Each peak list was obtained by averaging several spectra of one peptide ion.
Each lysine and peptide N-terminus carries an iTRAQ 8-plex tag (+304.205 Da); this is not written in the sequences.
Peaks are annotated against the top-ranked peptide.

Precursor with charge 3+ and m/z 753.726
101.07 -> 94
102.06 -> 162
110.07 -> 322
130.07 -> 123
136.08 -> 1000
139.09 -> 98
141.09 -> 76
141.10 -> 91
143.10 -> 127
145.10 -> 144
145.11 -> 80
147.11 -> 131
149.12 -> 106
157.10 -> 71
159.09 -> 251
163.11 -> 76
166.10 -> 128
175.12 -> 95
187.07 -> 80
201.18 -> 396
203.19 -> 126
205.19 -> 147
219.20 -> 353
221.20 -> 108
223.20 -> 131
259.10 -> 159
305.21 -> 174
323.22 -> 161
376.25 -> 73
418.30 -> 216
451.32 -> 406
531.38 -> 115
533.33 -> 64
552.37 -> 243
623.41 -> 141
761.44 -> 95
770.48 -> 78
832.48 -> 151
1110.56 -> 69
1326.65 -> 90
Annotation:
ion	m/z
Imm-E	102.06
Imm-Y	136.08
whole tag	305.21
b1	418.30
y1	451.32
b2	531.38
y2	552.37
y3	623.41
b4	761.44
y4	770.48
b5	832.48
b7	1110.56
b9	1326.65
Sequence: LIN[Deamidated]DAYDSEYFATK (99%)
Chemical formula: C89[13C]14H155N21[15N]2O33; Theoretical neutral mass: 2258.1568 Da; Explained intensity: 44%; Protein match: Glycerol kinase (glpK, P0A6F3)

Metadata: Sample organism: Escherichia coli. Fragmentation was done with HCD.